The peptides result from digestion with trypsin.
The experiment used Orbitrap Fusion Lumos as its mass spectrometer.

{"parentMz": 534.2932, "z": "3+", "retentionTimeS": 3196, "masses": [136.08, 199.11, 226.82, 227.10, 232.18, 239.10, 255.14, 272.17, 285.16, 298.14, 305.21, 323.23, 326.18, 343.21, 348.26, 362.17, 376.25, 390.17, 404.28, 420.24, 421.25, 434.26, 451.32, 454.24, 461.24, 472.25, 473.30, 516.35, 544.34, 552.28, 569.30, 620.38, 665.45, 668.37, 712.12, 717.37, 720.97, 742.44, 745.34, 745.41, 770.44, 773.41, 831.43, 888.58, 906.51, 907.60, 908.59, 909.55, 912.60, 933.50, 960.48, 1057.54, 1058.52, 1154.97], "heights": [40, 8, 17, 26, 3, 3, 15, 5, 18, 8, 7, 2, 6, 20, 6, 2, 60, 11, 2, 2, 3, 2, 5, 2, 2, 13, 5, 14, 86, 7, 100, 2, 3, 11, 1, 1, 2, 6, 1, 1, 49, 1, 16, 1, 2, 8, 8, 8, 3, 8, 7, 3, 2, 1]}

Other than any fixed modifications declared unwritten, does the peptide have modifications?
Yes. Modification entry: a TMTpro tag on the N-terminus.

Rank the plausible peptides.
1) [+304.2071]-APAPEYVPEAPR | very strong

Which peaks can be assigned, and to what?
immonium Y at 136.08 | PE-CO internal at 199.11 | PE internal at 227.10 | y2-NH3 at 255.14 | y2 at 272.17 | y5(2+) at 285.16 | APE internal at 298.14 | tag ion at 305.21 | y3-NH3 at 326.18 | y3 at 343.21 | a1 at 348.26 | b1 at 376.25 | PEY internal at 390.17 | y4-H2O at 454.24 | y4 at 472.25 | b2 at 473.30 | a3 at 516.35 | b3 at 544.34 | y5-NH3 at 552.28 | y5 at 569.30 | y6 at 668.37 | a5 at 742.44 | b5 at 770.44 | y7 at 831.43 | b6 at 933.50 | y8 at 960.48 | y9 at 1057.54

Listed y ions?
y2, y3, y4, y5, y6, y7, y8 and y9.

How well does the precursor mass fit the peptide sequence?
Error -0.2 ppm vs. calculated m/z 534.2933.

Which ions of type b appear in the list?
b1, b2, b3, b5 and b6.

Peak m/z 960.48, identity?
The ion at m/z 960.48 is y8, corresponding to the last 8 residues (EYVPEAPR), charge 1+.